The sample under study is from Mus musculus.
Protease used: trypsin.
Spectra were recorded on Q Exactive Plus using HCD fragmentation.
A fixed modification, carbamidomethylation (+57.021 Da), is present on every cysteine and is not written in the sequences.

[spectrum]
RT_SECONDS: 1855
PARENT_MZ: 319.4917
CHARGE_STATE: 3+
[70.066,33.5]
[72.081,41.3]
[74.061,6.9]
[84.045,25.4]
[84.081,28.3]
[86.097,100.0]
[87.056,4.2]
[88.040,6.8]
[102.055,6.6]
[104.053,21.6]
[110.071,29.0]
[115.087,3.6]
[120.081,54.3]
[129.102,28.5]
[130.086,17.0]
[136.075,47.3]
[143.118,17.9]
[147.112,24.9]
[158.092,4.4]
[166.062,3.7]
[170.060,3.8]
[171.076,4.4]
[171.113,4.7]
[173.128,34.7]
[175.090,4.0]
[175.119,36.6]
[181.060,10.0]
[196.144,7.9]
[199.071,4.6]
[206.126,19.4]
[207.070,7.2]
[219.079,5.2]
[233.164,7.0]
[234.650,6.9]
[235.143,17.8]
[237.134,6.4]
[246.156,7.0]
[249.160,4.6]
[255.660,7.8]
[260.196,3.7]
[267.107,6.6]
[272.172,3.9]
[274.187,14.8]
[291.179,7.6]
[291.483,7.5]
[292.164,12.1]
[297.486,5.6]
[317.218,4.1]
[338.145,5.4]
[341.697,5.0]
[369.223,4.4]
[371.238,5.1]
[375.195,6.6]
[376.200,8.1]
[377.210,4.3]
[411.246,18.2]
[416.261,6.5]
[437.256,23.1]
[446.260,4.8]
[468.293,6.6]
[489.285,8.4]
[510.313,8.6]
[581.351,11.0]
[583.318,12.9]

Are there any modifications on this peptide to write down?
Nope.

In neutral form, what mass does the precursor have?
Applying (m/z − 1.00728) × 3 yields 955.453 Da.

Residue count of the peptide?
The peptide has 8 residues.

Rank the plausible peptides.
EDMAVHVR (prob. 99%)

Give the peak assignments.
175.119,y1
274.187,y2
411.246,y3
206.126,y3^2+
510.313,y4
255.660,y4^2+
581.351,y5
291.179,y5^2+
158.092,y1-NH3
102.055,a1
72.081,imm(V)
84.045,imm(E-H2O)
88.040,imm(D)
104.053,imm(M)
110.071,imm(H)

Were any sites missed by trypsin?
Zero.

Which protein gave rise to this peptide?
E3 ubiquitin-protein ligase HUWE1 (Huwe1, Q7TMY8), residues 4018 to 4025.

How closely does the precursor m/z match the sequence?
The m/z should be 319.4921 in theory, so the error is -1.3 ppm.